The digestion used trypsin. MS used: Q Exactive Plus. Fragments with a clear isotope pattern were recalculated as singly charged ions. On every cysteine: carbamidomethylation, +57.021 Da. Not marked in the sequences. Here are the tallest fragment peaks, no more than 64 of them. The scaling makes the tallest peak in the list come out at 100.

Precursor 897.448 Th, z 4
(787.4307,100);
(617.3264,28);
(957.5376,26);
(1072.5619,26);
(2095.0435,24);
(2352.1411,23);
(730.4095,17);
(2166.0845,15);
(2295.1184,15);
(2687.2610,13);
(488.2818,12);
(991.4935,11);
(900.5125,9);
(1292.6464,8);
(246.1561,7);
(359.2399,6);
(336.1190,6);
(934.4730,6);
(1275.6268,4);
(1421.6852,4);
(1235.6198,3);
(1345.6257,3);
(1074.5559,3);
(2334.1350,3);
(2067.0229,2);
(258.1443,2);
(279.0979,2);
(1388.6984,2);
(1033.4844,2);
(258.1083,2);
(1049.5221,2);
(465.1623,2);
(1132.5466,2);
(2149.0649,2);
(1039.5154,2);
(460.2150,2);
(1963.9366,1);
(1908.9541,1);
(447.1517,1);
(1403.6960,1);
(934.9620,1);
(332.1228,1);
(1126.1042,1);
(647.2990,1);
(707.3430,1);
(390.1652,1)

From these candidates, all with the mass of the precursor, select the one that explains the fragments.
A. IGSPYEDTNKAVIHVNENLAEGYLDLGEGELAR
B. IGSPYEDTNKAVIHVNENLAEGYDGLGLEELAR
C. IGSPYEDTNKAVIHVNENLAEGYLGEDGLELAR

IGSPYEDTNKAVIHVNENLAEGYDGLGLEELAR, option B. How many b and y ions does each candidate match? 17 for A, 23 for B and 17 for C.

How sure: 99%
Assignments: 246.16 = y2 | 258.11 = internal AEG | 258.14 = b3 | 279.10 = internal YD | 336.12 = internal GYD | 359.24 = y3 | 390.17 = internal PYE | 465.16 = internal EGYD | 488.28 = y4 | 617.33 = y5 | 647.30 = b6 | 730.41 = y6 | 787.43 = y7 | 900.51 = y8 | 934.47 = b17²⁺ | 957.54 = y9 | 991.49 = b18²⁺ | 1039.52 = b19-NH3²⁺ | 1072.56 = y10 | 1235.62 = y11 | 1275.63 = b12 | 1292.65 = y12 | 1388.70 = b13 | 1421.69 = y13 | 1963.94 = b18-H2O | 2095.04 = b19 | 2149.06 = b20-NH3 | 2166.08 = b20 | 2295.12 = b21 | 2334.14 = b22-H2O | 2352.14 = b22 | 2687.26 = b25